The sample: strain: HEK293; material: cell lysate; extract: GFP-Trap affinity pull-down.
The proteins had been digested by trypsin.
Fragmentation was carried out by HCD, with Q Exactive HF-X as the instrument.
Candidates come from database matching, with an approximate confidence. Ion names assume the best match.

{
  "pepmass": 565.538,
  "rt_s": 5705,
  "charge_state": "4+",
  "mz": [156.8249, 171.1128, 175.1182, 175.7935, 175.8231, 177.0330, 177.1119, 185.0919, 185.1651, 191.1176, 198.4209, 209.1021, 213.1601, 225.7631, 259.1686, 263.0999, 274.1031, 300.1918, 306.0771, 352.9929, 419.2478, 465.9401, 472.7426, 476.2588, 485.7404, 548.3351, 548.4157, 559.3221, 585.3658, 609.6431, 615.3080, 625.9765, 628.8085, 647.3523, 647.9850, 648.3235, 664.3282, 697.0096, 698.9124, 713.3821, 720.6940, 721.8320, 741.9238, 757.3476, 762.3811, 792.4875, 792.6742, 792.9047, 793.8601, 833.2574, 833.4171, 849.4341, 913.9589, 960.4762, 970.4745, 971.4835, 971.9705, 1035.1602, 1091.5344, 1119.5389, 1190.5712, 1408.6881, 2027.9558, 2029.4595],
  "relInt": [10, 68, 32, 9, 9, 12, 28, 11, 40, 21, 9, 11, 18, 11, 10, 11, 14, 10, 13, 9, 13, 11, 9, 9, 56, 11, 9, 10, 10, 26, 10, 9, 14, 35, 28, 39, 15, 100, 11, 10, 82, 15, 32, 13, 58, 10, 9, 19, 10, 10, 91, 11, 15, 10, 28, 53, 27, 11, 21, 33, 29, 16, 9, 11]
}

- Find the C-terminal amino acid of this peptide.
  That is arginine (R).

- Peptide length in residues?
  Residue count: 19.

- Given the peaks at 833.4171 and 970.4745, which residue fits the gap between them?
  A difference of 137.0574 is observed; it matches histidine (H), residue mass 137.0589.

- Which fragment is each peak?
  y1 +R 175.1182, y3 +LM 419.2478, y5 +VE 647.3523, y6 +D 762.3811, y7 +A 833.4171, y8 +H 970.4745, y8(2+) 485.7404, y13(2+) 792.9047, y14(2+) +L 849.4341, y15(2+) +E 913.9589, y15(3+) 609.6431, y16(2+) +D 971.4835, y16(3+) 647.9850, y17(3+) +F 697.0096, y18(3+) +A 720.6940, b2 +VA 171.1128, b10 1190.5712, b12-H2O 1408.6881, LV-CO internal 185.1651, HA internal 209.1021, LV internal 213.1601, FD internal 263.0999, y16(3+) M+1 648.3235

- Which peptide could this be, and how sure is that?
  VAFDELVREMVHADVELMR [confident, 99%]

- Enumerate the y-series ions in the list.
  y1, y3, y5, y6, y7, y8, y13, y14, y15, y16, y17 and y18.